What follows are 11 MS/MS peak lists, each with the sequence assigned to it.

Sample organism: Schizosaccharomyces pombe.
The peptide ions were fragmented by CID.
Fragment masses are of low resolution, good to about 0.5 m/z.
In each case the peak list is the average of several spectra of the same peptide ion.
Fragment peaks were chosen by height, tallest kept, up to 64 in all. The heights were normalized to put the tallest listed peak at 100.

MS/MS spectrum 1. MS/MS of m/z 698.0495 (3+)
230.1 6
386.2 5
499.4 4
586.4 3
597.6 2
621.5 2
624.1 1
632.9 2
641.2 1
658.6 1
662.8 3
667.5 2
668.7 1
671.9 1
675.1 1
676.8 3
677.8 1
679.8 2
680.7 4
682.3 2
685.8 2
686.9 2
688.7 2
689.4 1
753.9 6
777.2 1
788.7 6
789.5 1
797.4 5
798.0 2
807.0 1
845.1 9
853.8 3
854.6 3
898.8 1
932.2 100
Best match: HLPPLFNFNLAELSIRPN (0.90)
Molecular formula: C98H150N26O25
Calculated monoisotopic mass: 2091.1265 Da
Interpreted peaks:
230.1,y2
386.2,y3
499.4,y4
586.4,y5
632.9,b11++
753.9,b13++
797.4,b14++
845.1,b15-H2O++
932.2,b16++

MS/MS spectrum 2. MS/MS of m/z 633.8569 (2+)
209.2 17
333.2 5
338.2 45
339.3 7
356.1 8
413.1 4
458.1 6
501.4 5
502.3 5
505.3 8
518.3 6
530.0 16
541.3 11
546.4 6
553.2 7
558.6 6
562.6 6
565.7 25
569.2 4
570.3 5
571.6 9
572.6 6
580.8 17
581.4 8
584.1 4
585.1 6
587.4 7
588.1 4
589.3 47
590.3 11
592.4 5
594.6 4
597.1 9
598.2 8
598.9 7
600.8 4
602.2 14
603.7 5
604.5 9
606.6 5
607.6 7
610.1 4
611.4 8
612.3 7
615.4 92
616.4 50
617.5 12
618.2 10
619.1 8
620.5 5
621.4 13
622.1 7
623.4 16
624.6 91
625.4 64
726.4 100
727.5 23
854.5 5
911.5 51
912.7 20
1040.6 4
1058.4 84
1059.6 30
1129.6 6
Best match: HAFGKPNGLVAR (0.99)
Molecular formula: C57H91N19O14
Calculated monoisotopic mass: 1265.6993 Da
Interpreted peaks:
209.2,b2
338.2,b3-H2O
356.1,b3
413.1,b4
530.0,y10++
541.3,b5
624.6,prec-H2O++
726.4,y7
727.5,y7 iso1
854.5,y8
911.5,y9
1040.6,y10-H2O
1058.4,y10
1059.6,y10 iso1
1129.6,y11

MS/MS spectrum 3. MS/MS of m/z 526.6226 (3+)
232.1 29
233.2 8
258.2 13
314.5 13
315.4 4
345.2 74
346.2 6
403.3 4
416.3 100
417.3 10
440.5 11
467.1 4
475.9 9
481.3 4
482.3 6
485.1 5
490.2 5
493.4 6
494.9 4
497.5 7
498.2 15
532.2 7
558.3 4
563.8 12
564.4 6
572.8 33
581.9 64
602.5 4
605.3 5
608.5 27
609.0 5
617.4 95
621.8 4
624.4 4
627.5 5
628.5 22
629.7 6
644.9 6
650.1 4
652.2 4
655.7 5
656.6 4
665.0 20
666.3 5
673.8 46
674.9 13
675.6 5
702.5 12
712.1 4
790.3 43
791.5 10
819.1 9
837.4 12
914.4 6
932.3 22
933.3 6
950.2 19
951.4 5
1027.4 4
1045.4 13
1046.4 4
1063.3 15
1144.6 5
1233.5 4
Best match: ETYQTDVLLVAIGR (0.90)
Molecular formula: C70H116N18O23
Calculated monoisotopic mass: 1576.8461 Da
Interpreted peaks:
232.1,y2
258.2,y5++
345.2,y3
416.3,y4
417.3,y4 iso1
475.9,b8++
498.2,y5-NH3
532.2,b9++
572.8,b10-H2O++
581.9,b10++
605.3,b5-H2O
608.5,b11-H2O++
617.4,b11++
628.5,y6
665.0,b12-H2O++
673.8,b12++
702.5,b13++
837.4,b7
950.2,b8
1045.4,b9-H2O
1046.4,b9-H2O iso1
1063.3,b9
1144.6,b10-H2O
1233.5,b11

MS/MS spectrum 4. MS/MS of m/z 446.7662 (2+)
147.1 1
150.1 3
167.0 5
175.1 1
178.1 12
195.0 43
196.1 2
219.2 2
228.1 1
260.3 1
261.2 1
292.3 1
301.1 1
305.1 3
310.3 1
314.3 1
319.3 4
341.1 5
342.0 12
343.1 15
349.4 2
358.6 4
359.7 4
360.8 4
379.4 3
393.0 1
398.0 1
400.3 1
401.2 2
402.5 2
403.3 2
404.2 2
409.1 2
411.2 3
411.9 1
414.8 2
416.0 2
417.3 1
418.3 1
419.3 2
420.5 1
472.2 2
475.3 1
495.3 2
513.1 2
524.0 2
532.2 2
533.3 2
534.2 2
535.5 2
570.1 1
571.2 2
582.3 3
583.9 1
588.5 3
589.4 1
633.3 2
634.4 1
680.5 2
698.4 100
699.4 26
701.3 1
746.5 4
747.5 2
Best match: GHPELVLK (0.99)
Molecular formula: C41H69N11O11
Calculated monoisotopic mass: 891.5178 Da
Interpreted peaks:
167.0,a2
178.1,b2-NH3
195.0,b2
472.2,y4
633.3,b6
698.4,y6
699.4,y6 iso1
746.5,b7
747.5,b7 iso1

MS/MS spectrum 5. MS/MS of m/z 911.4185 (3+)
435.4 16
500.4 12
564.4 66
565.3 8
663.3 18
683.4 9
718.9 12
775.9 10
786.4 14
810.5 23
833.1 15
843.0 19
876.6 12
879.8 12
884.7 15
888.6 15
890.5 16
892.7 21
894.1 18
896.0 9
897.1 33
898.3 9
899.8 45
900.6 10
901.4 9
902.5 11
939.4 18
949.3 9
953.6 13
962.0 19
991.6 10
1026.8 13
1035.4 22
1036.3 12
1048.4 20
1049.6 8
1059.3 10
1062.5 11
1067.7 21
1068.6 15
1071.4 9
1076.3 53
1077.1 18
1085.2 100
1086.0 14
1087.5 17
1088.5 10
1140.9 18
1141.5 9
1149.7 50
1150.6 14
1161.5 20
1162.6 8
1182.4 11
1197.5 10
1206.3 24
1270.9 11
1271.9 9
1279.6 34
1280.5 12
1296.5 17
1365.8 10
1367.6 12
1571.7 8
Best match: DHSYNFANVLGFANNEEFVELM[Oxidation]R (0.99)
Molecular formula: C121H174N32O39S
Calculated monoisotopic mass: 2731.2337 Da
Interpreted peaks:
564.4,y4
565.3,y4 iso1
663.3,y5
683.4,b12++
718.9,b13++
775.9,b14++
786.4,y13++
810.5,y6
833.1,b15++
843.0,y14++
892.7,y15++
897.1,b16++
939.4,y7
949.3,b8
962.0,b17++
1035.4,b18++
1048.4,b9
1049.6,b9 iso1
1085.2,b19++
1149.7,b20++
1161.5,b10
1162.6,b10 iso1
1182.4,y9
1206.3,b21++
1279.6,b22++
1296.5,y10
1367.6,y11
1571.7,y13

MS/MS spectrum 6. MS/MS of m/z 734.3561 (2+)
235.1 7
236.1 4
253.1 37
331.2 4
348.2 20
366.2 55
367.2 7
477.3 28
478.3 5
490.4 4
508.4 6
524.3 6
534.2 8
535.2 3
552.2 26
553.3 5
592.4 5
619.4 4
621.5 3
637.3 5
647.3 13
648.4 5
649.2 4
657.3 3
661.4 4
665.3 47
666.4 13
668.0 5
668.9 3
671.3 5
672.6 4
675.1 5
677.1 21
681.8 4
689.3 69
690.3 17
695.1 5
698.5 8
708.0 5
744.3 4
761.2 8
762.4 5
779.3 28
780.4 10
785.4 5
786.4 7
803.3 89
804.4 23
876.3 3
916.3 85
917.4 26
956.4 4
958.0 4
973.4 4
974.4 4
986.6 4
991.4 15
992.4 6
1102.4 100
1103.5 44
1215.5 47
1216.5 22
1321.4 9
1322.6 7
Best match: DHLWLNPDC[Carbamidomethyl]GLK (0.99)
Molecular formula: C65H98N18O19S
Calculated monoisotopic mass: 1466.6976 Da
Interpreted peaks:
235.1,b2-H2O
253.1,b2
348.2,b3-H2O
366.2,b3
367.2,b3 iso1
477.3,y4
478.3,y4 iso1
524.3,a4
534.2,b4-H2O
535.2,b4-H2O iso1
552.2,b4
553.3,b4 iso1
592.4,y5
637.3,a5
647.3,b5-H2O
648.4,b5-H2O iso1
665.3,b5
666.4,b5 iso1
671.3,y6-H2O
677.1,y11++
689.3,y6
690.3,y6 iso1
761.2,b6-H2O
779.3,b6
780.4,b6 iso1
785.4,y7-H2O
786.4,y7-NH3
803.3,y7
804.4,y7 iso1
876.3,b7
916.3,y8
917.4,y8 iso1
973.4,b8-H2O
991.4,b8
992.4,b8 iso1
1102.4,y9
1103.5,y9 iso1
1215.5,y10
1216.5,y10 iso1
1321.4,b11
1322.6,b11 iso1

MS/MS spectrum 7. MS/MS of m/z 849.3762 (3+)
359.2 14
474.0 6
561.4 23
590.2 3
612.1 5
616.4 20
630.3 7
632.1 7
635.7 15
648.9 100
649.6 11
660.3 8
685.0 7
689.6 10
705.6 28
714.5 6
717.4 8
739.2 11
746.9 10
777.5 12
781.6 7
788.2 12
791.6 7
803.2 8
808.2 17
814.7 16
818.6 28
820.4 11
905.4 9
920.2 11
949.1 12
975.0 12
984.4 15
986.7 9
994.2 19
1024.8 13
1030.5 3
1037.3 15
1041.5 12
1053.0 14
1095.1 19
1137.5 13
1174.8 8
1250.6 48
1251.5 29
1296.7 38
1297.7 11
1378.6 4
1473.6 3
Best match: HTYSFGSEDILPM[Oxidation]FSEGASDPSR (0.90)
Molecular formula: C110H160N28O40S
Calculated monoisotopic mass: 2545.1067 Da
Interpreted peaks:
359.2,y3
561.4,y5
648.9,y12++
689.6,y7
705.6,y13++
739.2,b13-H2O++
818.6,y8
905.4,y9
949.1,b17-H2O++
1037.3,b19++
1137.5,b10
1250.6,b11
1251.5,b11 iso1
1296.7,y12
1297.7,y12 iso1

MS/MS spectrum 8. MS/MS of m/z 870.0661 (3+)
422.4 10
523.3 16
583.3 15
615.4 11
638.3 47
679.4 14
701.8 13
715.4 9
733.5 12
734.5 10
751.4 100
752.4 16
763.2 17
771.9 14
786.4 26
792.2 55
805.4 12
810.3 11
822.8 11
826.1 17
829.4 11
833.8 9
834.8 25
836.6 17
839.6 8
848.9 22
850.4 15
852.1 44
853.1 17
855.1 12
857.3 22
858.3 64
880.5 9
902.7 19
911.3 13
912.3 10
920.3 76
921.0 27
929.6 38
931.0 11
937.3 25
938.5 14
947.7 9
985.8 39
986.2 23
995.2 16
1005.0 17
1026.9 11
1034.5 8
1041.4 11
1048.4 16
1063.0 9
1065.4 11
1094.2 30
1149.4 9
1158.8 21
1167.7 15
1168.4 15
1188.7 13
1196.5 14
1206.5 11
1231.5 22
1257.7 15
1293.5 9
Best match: DTPTWNTDQFSSYQSVIDTFQK (0.99)
Molecular formula: C116H166N28O41
Calculated monoisotopic mass: 2607.1765 Da
Interpreted peaks:
422.4,y3
523.3,y4
583.3,b5-H2O
638.3,y5
701.8,y12++
715.4,b6
751.4,y6
752.4,y6 iso1
836.6,b14++
839.6,y14++
850.4,y7
920.3,b16-H2O++
929.6,b16++
937.3,y8
947.7,y16++
985.8,b17++
1041.4,b9-H2O
1065.4,y9
1094.2,b19++
1167.7,b20++
1196.5,y20++
1206.5,b10
1231.5,b21++
1293.5,b11

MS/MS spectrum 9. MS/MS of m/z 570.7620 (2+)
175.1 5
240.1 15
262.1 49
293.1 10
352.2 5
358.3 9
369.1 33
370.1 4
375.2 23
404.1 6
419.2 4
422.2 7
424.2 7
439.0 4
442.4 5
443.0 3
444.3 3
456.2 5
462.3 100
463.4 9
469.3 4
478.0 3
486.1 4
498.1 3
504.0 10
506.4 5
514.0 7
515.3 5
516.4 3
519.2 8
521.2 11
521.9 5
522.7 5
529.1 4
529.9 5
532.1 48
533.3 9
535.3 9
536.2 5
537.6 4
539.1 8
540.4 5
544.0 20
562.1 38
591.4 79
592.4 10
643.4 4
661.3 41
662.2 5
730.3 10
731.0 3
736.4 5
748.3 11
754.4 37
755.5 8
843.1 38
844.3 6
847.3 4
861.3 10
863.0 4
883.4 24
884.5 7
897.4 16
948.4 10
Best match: EQEYESLSR (0.99)
Molecular formula: C47H73N13O20
Calculated monoisotopic mass: 1139.5095 Da
Interpreted peaks:
175.1,y1
240.1,b2-H2O
262.1,y2
358.3,y3-NH3
369.1,b3-H2O
375.2,y3
444.3,y4-H2O
462.3,y4
463.4,y4 iso1
562.1,prec-H2O++
591.4,y5
592.4,y5 iso1
661.3,b5-H2O
736.4,y6-H2O
748.3,b6-H2O
754.4,y6
755.5,y6 iso1
861.3,b7-H2O
883.4,y7
884.5,y7 iso1
948.4,b8-H2O

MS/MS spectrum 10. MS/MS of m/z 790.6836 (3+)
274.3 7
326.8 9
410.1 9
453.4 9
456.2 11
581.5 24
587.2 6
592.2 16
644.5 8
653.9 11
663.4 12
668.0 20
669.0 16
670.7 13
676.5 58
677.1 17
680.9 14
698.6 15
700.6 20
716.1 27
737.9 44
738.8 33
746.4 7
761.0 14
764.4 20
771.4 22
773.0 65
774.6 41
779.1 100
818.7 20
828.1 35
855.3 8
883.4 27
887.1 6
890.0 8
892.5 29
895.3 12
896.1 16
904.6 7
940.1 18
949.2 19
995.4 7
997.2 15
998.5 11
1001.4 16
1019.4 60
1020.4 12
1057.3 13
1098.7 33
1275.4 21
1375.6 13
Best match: ESGAELESSEPASTNSNVGM[Oxidation]TTR (0.90)
Molecular formula: C92H152N28O43S
Calculated monoisotopic mass: 2369.0289 Da
Interpreted peaks:
274.3,b3
456.2,b5-H2O
581.5,y5
587.2,b6
592.2,y11++
663.4,y6-NH3
676.5,y13++
716.1,b7
828.1,y16++
883.4,y17-H2O++
892.5,y17++
895.3,b18++
940.1,y18-H2O++
949.2,y18++
995.4,y9
1001.4,b10-H2O
1019.4,b10
1020.4,b10 iso1
1098.7,b22++
1375.6,b14

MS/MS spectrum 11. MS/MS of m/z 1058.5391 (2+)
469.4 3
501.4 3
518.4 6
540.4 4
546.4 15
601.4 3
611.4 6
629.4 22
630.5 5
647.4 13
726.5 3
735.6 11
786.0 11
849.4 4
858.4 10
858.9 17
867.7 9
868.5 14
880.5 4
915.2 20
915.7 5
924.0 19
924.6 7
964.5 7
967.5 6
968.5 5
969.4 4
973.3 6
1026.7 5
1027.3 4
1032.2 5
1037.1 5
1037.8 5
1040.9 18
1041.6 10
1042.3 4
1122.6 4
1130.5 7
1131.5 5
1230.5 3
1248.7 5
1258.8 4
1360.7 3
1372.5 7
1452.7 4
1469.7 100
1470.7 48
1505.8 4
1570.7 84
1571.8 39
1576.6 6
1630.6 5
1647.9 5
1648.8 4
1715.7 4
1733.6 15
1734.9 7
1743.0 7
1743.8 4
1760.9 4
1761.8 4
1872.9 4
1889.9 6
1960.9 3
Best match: GLVLYTPNQYVEQAALEAH (0.99)
Molecular formula: C96H146N24O30
Calculated monoisotopic mass: 2115.0637 Da
Interpreted peaks:
469.4,y4
518.4,a5
540.4,y5
546.4,b5
611.4,y6
629.4,b6-H2O
630.5,b6-H2O iso1
647.4,b6
726.5,b7-H2O
735.6,y13++
786.0,y14++
858.4,b8
867.7,y15++
868.5,y8
915.2,y16-H2O++
924.0,y16++
967.5,y9
1130.5,y10
1230.5,b11-H2O
1248.7,b11
1258.8,y11
1360.7,b12-NH3
1372.5,y12
1452.7,y13-NH3
1469.7,y13
1470.7,y13 iso1
1505.8,b13
1570.7,y14
1571.8,y14 iso1
1576.6,b14
1647.9,b15
1648.8,b15 iso1
1715.7,y15-H2O
1733.6,y15
1743.0,b16-H2O
1760.9,b16
1761.8,b16 iso1
1872.9,b17-NH3
1889.9,b17
1960.9,b18